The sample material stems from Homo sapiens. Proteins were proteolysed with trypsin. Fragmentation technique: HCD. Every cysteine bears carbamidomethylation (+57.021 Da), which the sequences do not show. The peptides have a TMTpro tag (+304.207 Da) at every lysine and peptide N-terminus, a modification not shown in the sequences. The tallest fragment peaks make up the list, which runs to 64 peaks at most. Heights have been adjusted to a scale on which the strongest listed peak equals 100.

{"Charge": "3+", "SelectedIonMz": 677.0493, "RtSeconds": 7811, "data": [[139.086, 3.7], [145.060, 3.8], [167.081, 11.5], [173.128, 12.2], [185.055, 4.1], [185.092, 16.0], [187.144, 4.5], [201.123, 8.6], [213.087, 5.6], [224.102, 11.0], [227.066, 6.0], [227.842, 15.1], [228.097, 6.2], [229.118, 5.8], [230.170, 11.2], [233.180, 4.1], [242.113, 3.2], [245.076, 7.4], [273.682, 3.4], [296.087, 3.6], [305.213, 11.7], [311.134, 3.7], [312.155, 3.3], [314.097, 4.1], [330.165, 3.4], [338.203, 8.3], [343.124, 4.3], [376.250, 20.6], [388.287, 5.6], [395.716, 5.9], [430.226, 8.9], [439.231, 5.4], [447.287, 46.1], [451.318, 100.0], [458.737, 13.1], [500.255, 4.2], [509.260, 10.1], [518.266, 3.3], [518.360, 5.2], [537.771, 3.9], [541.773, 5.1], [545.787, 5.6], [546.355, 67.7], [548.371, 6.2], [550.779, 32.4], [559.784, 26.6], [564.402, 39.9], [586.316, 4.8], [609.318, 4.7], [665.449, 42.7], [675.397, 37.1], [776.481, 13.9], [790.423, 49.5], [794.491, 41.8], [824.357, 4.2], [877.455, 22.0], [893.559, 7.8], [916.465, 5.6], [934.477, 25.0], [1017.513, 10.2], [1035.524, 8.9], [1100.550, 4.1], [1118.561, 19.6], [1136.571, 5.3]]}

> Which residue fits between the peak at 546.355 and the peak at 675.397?
The gap is 129.042, which matches glutamate (E), residue mass 129.043.

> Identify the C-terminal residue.
The residue is lysine (K).

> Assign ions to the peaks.
- y1, 451.318
- y2, 564.402
- y3, 665.449
- y4, 794.491
- y5, 893.559
- b1, 376.250
- b2, 447.287
- b3, 546.355
- b4, 675.397
- b5, 790.423
- b6, 877.455
- b7, 934.477
- b8, 1035.524
- b9, 1136.571
- y4-18, 776.481
- b7-18, 916.465
- b8-18, 1017.513
- b9-18, 1118.561
- a3, 518.360
- int(SG), 145.060
- int(TV-28), 173.128
- int(TV), 201.123
- int(ED-18), 227.066
- int(VE), 229.118
- int(ED), 245.076
- int(TVE-18), 312.155
- int(TVE), 330.165
- intact tag, 305.213

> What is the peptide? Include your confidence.
1. AAVEDSGTTVETIK	firm

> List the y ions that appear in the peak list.
y1, y2, y3, y4 and y5.

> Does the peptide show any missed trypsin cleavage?
Missed cleavages: none.